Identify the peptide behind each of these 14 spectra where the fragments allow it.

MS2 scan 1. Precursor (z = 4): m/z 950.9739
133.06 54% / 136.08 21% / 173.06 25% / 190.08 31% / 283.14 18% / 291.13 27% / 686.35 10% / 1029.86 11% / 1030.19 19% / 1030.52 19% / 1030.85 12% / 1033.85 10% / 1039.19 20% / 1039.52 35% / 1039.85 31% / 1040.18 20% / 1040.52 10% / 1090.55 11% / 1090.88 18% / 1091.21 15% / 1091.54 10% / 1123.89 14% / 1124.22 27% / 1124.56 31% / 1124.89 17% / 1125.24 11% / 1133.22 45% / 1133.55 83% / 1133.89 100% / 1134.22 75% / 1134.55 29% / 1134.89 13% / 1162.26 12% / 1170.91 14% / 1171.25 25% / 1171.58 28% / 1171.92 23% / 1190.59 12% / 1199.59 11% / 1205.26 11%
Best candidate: no confident match

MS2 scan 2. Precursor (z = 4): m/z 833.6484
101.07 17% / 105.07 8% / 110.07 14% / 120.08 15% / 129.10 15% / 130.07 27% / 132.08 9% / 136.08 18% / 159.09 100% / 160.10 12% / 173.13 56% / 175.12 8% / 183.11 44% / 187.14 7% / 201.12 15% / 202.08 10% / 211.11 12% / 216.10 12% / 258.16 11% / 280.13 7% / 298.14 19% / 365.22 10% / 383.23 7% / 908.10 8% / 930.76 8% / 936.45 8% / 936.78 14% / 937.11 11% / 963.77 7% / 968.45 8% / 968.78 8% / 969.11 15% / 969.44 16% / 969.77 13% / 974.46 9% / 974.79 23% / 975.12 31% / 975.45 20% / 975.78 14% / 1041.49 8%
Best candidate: not identified

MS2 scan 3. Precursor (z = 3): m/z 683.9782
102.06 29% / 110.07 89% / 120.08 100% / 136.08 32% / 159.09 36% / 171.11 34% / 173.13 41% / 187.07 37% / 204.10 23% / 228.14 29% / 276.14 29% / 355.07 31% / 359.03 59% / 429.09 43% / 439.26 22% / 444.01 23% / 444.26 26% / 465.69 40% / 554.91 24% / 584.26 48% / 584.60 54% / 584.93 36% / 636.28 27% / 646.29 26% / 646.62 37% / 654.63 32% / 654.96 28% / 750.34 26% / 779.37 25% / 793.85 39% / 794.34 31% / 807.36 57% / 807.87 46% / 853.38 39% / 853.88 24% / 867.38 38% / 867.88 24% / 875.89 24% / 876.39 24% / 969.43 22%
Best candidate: no confident match

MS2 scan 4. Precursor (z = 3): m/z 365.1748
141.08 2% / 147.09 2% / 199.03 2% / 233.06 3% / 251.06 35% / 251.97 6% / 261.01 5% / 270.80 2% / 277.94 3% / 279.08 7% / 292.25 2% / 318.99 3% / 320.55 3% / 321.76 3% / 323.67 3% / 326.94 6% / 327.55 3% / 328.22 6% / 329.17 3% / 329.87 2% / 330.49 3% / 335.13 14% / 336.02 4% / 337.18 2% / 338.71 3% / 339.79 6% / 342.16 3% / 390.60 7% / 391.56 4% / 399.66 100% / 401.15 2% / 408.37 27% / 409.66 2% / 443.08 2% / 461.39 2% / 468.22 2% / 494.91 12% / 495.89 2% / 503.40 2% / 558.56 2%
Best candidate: KS[Phospho]FSFRNK
Confidence: 60%
Alternatives: KSFS[Phospho]FRNK, 20%
What each peak is (best match):
m/z 399.66: y6++
m/z 279.08: b2-NH3+
m/z 408.37: b6-H2O++

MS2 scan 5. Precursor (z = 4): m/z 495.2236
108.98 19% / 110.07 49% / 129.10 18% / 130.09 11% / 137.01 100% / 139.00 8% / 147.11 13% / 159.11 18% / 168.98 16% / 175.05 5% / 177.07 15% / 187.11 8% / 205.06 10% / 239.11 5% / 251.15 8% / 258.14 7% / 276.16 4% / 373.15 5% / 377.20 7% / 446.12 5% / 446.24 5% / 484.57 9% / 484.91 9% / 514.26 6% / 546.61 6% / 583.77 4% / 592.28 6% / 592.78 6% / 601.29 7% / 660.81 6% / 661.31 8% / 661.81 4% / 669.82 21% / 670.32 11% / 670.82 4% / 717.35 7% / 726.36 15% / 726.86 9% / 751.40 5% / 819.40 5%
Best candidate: unknown

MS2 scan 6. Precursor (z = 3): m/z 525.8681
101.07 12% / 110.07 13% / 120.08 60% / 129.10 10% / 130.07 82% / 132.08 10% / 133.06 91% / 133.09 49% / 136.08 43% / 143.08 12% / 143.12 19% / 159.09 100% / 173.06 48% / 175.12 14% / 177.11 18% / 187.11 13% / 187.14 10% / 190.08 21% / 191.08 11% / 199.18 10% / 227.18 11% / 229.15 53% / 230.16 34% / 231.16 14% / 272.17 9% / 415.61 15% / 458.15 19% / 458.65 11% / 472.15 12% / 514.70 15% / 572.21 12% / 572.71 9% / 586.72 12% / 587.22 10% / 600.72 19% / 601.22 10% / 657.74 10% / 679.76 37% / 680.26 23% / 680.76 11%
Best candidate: not identified

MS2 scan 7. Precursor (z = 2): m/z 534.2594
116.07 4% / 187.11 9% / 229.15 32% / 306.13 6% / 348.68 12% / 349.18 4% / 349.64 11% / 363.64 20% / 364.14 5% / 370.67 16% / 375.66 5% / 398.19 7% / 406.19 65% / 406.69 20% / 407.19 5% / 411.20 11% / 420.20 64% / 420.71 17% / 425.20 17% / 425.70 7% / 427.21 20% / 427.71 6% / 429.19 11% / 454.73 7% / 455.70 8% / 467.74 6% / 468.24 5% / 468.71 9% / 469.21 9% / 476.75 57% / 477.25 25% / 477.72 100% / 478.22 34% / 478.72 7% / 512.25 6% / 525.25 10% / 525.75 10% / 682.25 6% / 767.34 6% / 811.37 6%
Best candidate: no reliable match

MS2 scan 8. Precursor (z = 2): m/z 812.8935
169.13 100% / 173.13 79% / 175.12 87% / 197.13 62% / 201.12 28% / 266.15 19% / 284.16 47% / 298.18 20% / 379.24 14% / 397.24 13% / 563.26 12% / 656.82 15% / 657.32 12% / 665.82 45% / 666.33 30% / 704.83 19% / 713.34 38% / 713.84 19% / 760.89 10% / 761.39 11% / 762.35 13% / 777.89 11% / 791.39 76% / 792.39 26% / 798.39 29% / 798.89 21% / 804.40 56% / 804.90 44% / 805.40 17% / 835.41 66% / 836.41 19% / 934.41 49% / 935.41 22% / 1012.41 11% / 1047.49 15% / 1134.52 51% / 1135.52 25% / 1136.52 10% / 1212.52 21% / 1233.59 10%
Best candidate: no confident match

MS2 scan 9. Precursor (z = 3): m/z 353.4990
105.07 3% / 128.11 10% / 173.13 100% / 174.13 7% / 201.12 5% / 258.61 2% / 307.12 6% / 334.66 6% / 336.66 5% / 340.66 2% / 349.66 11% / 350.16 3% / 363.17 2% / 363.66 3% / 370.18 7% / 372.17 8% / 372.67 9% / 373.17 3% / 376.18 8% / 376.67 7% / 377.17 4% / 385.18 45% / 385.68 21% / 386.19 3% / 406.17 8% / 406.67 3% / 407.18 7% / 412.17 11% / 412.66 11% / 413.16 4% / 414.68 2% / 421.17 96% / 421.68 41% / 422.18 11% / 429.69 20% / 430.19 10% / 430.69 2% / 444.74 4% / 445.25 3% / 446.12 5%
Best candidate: TDDLS[Phospho]VTVK isolated at M+1
Confidence: 95%
Alternatives: nothing close
What each peak is:
m/z 421.17: y7++
m/z 445.25: b4+
m/z 372.17: y7-H3PO4++
m/z 412.17: y7-H2O++
m/z 429.69: y8-H3PO4++

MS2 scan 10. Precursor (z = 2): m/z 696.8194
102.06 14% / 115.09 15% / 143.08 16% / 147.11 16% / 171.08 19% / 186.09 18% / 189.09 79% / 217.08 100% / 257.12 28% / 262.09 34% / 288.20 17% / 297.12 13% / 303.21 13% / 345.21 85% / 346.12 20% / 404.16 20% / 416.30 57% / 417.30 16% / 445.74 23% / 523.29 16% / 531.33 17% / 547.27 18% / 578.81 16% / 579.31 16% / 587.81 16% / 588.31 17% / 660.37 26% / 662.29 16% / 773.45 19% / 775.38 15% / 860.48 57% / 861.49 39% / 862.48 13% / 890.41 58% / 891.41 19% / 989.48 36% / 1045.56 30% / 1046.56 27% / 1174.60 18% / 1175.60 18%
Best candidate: no confident match

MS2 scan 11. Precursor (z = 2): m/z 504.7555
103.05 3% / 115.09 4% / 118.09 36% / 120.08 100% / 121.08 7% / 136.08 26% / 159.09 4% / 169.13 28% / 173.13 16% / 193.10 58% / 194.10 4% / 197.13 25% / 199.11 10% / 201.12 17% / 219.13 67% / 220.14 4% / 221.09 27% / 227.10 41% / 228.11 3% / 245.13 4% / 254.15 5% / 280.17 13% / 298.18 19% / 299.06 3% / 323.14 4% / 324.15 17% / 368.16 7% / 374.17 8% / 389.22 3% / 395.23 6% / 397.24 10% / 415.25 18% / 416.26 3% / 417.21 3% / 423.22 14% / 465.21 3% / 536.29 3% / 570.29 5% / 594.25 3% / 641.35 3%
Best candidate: no reliable match

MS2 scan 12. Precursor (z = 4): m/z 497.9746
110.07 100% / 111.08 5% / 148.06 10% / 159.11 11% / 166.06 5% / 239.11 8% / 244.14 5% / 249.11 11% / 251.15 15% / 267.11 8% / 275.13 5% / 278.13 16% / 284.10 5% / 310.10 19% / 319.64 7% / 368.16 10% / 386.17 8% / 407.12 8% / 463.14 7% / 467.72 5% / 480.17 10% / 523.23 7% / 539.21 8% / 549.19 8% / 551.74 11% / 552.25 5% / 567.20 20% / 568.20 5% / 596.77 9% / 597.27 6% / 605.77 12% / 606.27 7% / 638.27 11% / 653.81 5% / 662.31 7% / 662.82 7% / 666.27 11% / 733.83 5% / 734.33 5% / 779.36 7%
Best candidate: none found

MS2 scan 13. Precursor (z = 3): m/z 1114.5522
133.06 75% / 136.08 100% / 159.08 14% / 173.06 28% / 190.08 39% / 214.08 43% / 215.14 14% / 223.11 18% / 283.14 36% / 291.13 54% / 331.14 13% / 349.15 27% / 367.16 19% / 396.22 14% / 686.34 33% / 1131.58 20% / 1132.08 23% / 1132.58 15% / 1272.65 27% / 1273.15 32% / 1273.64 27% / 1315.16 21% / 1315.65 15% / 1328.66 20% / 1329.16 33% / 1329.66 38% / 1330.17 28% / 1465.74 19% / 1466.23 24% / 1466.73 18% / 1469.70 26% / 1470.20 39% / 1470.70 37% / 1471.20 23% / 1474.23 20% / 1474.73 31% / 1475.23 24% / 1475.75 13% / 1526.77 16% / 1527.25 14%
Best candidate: unidentified

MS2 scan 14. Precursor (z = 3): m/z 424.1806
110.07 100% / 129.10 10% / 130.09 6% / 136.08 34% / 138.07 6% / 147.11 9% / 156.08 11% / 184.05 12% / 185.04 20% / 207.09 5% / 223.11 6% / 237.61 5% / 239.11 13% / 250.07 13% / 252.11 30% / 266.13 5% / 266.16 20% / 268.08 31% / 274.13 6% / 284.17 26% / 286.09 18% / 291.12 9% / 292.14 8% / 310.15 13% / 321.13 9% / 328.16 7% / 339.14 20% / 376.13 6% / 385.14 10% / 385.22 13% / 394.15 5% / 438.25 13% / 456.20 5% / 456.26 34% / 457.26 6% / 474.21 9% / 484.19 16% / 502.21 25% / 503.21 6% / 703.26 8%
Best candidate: no confident match

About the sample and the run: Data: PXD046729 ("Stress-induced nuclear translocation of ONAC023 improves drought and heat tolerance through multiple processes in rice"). This sample is of Oryza sativa origin. Measured on LTQ Orbitrap Velos. Fragment masses are of low resolution, good to about 0.5 m/z.